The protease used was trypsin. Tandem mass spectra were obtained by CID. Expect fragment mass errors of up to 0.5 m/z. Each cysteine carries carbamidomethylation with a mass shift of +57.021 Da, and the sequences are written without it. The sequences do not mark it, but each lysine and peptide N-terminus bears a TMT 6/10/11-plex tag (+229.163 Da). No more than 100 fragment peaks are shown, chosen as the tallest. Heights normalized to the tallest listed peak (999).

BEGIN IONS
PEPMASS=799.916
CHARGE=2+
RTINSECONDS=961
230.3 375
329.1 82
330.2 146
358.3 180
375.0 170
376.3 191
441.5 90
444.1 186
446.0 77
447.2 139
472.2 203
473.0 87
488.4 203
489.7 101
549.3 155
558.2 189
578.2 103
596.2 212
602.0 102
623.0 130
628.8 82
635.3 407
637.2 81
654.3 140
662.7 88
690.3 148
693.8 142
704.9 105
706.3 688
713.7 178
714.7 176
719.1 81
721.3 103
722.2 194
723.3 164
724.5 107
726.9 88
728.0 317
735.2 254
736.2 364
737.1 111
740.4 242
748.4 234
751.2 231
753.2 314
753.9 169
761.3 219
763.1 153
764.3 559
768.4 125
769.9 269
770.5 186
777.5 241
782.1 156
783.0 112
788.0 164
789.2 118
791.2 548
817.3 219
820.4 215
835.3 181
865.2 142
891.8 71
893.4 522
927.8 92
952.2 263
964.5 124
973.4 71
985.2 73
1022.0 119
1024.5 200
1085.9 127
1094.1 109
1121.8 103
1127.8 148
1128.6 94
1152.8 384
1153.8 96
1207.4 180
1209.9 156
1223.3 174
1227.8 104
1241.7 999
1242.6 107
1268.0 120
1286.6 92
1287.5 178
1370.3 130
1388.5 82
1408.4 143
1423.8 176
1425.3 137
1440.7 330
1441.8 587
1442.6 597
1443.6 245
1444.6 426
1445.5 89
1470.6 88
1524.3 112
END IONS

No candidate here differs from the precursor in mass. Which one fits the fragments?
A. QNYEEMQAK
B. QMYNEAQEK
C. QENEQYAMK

It is A, QNYEEMQAK. Series b and y, matched ions: 15 for A, 7 for B and 5 for C.

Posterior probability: 0.99
Peaks accounted for: y1 376.3; y2 447.2; y4 706.3; y5 835.3; y6 964.5; y8 1241.7; b2 472.2; b3 635.3; b4 764.3; b5 893.4; b6 1024.5; a1 330.2; b1 or y1-H2O 358.3; precursor-H2O++ 791.2; y8 isotope 1242.6